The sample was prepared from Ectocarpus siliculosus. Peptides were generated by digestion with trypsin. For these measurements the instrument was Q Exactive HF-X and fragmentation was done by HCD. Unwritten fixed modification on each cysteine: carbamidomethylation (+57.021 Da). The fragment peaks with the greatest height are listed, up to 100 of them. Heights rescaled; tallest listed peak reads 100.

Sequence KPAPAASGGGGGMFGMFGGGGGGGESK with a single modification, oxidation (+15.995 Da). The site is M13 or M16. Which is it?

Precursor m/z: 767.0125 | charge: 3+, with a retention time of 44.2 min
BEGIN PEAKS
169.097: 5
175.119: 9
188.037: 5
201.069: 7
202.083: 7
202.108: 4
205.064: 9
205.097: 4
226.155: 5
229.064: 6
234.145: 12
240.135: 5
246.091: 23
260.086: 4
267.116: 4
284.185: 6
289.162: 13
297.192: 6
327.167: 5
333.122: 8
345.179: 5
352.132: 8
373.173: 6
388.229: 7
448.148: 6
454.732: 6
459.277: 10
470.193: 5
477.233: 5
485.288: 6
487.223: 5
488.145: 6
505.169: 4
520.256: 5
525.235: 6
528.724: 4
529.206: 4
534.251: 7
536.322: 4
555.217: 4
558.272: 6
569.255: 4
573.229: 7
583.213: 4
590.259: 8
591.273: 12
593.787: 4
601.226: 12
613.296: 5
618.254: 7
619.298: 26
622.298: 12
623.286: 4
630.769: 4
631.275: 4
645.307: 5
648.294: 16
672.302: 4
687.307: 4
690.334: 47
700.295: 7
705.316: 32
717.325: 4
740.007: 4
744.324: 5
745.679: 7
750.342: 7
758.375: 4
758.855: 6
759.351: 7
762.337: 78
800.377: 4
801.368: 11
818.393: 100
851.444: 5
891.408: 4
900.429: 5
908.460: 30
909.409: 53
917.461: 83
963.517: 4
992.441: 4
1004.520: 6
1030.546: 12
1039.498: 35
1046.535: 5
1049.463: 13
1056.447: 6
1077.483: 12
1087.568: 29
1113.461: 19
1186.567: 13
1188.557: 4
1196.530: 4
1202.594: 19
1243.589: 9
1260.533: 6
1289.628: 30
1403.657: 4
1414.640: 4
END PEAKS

M16 fits b13 at 1039.498, y13 at 1113.461 and b14 at 1186.567; the alternative, M13, fails to. The modified site is M16, giving KPAPAASGGGGGMFGM(ox)FGGGGGGGESK.

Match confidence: 99%
Fragment assignments:
202.083	SGG internal
226.155	b2
234.145	y2
240.135	APA internal
246.091	GGM internal
297.192	b3
327.167	PAAS internal
345.179	y3-H2O
352.132	FGM(ox) internal
454.732	b12^2
477.233	y5
520.256	b13^2
528.724	y12^2
534.251	y6
536.322	b6
591.273	y7
593.787	b14^2
613.296	b15-H2O^2
622.298	b15^2
630.769	y14^2
631.275	y14^2 13C
648.294	y8
687.307	y9-H2O
705.316	y9
744.324	y10-H2O
745.679	parent-CH4SO^3
762.337	y10
851.444	b11
908.460	b12
909.409	y11
992.441	y12-CH4SO
1039.498	b13
1049.463	y13-CH4SO
1056.447	y12
1113.461	y13
1186.567	b14
1196.530	y14-CH4SO
1243.589	b15
1260.533	y14